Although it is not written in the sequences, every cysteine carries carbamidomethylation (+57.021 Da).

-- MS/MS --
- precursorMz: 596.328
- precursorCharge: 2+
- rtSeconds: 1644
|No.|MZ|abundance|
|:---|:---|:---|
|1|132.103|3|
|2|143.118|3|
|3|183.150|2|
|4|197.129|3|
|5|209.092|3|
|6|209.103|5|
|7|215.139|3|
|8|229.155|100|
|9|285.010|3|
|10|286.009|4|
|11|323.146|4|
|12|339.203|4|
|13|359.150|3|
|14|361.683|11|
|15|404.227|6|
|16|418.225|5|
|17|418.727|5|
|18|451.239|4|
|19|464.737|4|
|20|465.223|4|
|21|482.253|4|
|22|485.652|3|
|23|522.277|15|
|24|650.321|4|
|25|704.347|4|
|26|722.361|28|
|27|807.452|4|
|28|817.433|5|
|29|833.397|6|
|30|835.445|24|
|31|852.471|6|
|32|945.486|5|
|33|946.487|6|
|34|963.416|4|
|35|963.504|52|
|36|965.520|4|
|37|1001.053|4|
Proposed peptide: KGQHAAEIQPL - 0.99
Modified residues: none
Theoretical neutral mass: 1190.6408 Da
Explained intensity: 79%
Bond coverage: 6 of 10
Protein: Myoglobin (Mb, P04247)
Position in protein: 80-90
Residues whose order the peaks leave open: K1-H4, A6-E7
Peak identities:
y1: 132.103
y2: 229.155
b4: 451.239
b5: 522.277
b7: 722.361
b7(2+): 361.683
b8: 835.445
b8(2+): 418.225
b9: 963.504
b9(2+): 482.253
y3-H2O: 339.203
b7-H2O: 704.347
b8-H2O: 817.433
b9-H2O: 945.486
b9-NH3: 946.487
a8: 807.452
internal HA: 209.103
internal GQH: 323.146

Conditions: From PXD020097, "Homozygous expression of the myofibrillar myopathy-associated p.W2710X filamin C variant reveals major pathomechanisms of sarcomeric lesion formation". Sample species: Mus musculus. The sample: material: soleus muscle fiber sarcoplasm, laser-microdissected; extract: tryptic digest. Digestion enzyme: trypsin. Which instrument? Q Exactive.